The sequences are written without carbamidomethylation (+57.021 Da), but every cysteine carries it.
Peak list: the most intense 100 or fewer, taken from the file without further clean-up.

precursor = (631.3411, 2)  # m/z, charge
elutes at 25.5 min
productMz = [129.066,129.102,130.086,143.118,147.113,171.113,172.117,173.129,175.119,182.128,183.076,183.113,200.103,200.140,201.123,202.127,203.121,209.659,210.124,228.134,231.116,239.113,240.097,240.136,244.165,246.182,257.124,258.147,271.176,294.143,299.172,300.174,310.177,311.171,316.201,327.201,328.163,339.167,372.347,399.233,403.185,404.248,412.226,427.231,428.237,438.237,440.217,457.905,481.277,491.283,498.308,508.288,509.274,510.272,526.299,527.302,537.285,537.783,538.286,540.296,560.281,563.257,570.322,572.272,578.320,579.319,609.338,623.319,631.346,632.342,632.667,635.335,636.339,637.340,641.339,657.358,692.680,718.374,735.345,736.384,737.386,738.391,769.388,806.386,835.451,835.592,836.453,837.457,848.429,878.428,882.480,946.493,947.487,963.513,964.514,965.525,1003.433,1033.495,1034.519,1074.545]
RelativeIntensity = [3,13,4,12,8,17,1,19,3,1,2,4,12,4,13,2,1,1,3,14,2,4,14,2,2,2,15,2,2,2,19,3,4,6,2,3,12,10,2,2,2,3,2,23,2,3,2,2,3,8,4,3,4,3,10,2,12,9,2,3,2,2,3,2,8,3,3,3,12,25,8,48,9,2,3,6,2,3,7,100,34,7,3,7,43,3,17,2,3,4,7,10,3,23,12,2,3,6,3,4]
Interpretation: VAQQVTGSSGTVK (confidence 0.99)
Formula: C52H92N16O20
Calculated mass: 1260.6674 Da
Precursor mass error: +0.2 ppm
Cleavages seen: 10 of 12
Organism: Homo sapiens
Precursor neutral mass: 1260.668 Da
Order not shown by the fragments: V1-A2, G10-T11
Matched peaks:
y1-H2O 129.102
y1-NH3 130.086
a2 143.118
y1 147.113
b2 171.113
b2 iso1 172.117
internal VT-CO 173.129
internal VT-H2O 183.113
internal AQ 200.103
internal QV-CO 200.140
internal VT 201.123
internal VT iso1 202.127
internal QV 228.134
internal VTG-H2O 240.136
y2 246.182
internal QQ 257.124
internal VTG 258.147
a3 271.176
b3 299.172
b3 iso1 300.174
internal AQQ 328.163
a4 399.233
y4 404.248
b4 427.231
b4 iso1 428.237
y5 491.283
a5 498.308
b5-H2O 508.288
b5-NH3 509.274
b5 526.299
b5 iso1 527.302
y11-H2O²⁺ 537.285
y11-H2O²⁺ iso1 537.783
y11-H2O²⁺ iso2 538.286
y6 578.320
y6 iso1 579.319
b6-H2O 609.338
p²⁺ 631.346
y7 635.335
y7 iso1 636.339
y7 iso2 637.340
y8-H2O 718.374
y8 736.384
y8 iso1 737.386
y8 iso2 738.391
y9 835.451
y9 iso1 836.453
y9 iso2 837.457
y10-NH3 946.493
y10 963.513
y10 iso1 964.514
y10 iso2 965.525
y11-NH3 1074.545

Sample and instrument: The sample under study is from Homo sapiens. The technique used to fragment the peptides was HCD.